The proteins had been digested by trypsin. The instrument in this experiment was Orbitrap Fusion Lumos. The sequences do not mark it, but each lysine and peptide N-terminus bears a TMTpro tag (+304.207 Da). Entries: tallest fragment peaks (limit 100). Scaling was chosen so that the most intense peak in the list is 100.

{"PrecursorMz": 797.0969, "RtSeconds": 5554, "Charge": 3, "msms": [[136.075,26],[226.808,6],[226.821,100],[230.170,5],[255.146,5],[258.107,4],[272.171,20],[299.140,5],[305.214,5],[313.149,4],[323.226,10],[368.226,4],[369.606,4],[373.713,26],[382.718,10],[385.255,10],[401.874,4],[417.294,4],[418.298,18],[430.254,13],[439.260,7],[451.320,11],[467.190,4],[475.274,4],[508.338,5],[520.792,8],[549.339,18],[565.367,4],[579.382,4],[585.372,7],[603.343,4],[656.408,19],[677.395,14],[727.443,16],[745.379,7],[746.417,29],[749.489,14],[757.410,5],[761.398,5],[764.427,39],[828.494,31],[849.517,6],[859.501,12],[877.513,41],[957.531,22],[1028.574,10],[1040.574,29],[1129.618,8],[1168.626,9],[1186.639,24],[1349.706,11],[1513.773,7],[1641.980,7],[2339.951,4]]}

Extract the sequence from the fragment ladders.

Neutral precursor mass: 2388.269 Da, from m/z 797.0969 at charge 3+.

In the y series, reading runs from the C-terminus and begins at water plus a proton (19.018):
y2 272.171: +253.153 = a gap (could be P + R, in either order)
y3 385.255: +113.084 = L/I
y5 585.372: +200.117 = a gap (could be L/I + S, or T + V, in either order)
y6 656.408: +71.036 = A
y7 727.443: +71.035 = A
y8 828.494: +101.051 = T
y9 957.531: +129.037 = E
y10 1028.574: +71.043 = A
y11 1129.618: +101.044 = T
y12 1186.639: +57.021 = G
y13 1349.706: +163.067 = Y
Gap from the last y ion to MH+: 1039.57 = residues not identified by this step

b series, reading in from the N-terminus, initial value a proton (1.007):
b1 418.298: +417.291 = L/I with the terminal +304.21
b2 549.339: +131.041 = M
b3 677.395: +128.056 = Q
b4 764.427: +87.032 = S
b5 877.513: +113.086 = L/I
b6 1040.574: +163.061 = Y

From these steps alone: LMQSLYYGTAETAA<gap 200.117>L<gap 253.153>. I and L are not distinguished.

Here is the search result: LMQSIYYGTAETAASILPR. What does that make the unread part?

Gap 200.117 -> SI (200.116)
Gap 253.153 -> PR (253.154)
Peptide mass: 2388.268 Da (calculated).

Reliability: confident
Peak annotations:
272.171 y_2 +PR
385.255 y_3 +L
585.372 y_5 +SI
656.408 y_6 +A
727.443 y_7 +A
828.494 y_8 +T
957.531 y_9 +E
1028.574 y_10 +A
1129.618 y_11 +T
1186.639 y_12 +G
1349.706 y_13 +Y
418.298 b_1 +L
549.339 b_2 +M
677.395 b_3 +Q
764.427 b_4 +S
877.513 b_5 +I
1040.574 b_6 +Y
255.146 y_2-NH3
368.226 y_3-NH3
1168.626 y_12-H2O
746.417 b_4-H2O
859.501 b_5-H2O
849.517 a_5
136.075 Y immonium
305.214 whole tag